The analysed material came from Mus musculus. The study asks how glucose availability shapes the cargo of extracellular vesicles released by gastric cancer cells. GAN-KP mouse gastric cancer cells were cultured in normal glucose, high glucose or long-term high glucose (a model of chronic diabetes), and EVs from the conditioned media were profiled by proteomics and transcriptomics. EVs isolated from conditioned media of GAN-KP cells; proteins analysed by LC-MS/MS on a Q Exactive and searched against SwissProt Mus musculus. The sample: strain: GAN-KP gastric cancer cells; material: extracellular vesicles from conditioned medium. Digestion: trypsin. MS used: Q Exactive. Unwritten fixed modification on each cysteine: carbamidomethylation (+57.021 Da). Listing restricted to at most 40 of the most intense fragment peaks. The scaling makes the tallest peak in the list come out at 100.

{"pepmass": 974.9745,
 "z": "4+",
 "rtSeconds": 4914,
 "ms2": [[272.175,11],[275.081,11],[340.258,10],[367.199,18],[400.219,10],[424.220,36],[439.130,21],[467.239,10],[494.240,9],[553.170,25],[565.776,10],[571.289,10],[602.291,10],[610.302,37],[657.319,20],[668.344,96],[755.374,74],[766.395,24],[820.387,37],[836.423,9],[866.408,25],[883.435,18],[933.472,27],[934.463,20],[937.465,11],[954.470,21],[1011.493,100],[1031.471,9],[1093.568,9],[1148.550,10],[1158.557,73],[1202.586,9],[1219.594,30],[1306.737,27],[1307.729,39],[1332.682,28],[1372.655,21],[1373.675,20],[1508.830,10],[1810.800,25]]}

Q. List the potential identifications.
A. DLDKANYLSQALQAGTVWINCYDVFGAQSPFGGYK, 99%

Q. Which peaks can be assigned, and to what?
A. 1011.493 y(10); 668.344 y(6); 755.374 y(7); 1158.557 y(11); 610.302 b(11)²⁺; 820.387 b(7); 424.220 y(4); 1219.594 b(11); 1332.682 b(12); 933.472 b(8); 866.408 y(8)-NH3; 553.170 int NCYD; 766.395 b(14)²⁺; 1372.655 y(13); 954.470 y(9); 439.130 int CYD; 657.319 b(6); 883.435 y(8); 367.199 y(3); 275.081 int NC; 1148.550 b(10); 571.289 y(5); 565.776 b(10)-H2O²⁺; 467.239 b(8)²⁺; 400.219 int LSQA; 836.423 b(16)-H2O²⁺